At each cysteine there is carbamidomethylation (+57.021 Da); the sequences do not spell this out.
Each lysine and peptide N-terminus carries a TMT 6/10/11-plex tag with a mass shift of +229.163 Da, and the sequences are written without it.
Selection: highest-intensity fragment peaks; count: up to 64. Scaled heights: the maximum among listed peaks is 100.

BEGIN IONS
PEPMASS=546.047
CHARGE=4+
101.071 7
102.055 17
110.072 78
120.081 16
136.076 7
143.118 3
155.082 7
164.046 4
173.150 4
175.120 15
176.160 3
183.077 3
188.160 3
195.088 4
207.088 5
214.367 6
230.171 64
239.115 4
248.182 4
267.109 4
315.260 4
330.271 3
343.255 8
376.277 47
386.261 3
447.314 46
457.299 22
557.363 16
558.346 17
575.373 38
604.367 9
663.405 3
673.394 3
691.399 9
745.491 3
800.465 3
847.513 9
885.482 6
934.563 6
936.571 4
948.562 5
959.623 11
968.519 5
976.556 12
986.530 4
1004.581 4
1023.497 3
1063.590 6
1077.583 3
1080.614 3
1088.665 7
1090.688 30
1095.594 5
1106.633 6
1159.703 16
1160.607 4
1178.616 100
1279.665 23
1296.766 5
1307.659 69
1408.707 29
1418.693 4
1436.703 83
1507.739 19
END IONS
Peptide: KMEESDEEAVQAK - 99%
Modified residues: only the fixed ones
Elemental formula: C84[13C]12H160N19[15N]3O32S
Share of listed intensity explained: 63%
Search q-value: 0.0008
Organism: Homo sapiens
Labelled peaks: 101.07: imm(Q), 102.06: imm(E), 230.17: cleaved tag, 376.28: y1, 447.31: y2, 557.36: y3-H2O, 558.35: y3-NH3, 575.37: y3, 847.51: b3, 948.56: a4, 976.56: b4, 986.53: y7-NH3, 1063.59: b5, 1160.61: b6-H2O, 1178.62: b6, 1279.67: a7, 1307.66: b7, 1408.71: a8, 1418.69: b8-H2O, 1436.70: b8, 1507.74: b9

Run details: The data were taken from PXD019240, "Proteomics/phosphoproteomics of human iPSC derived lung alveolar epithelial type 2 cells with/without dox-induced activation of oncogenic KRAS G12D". Derived from Homo sapiens. Digest: trypsin. The instrument in this experiment was Q Exactive HF-X. The software merged each recognised isotope cluster into one peak at charge 1.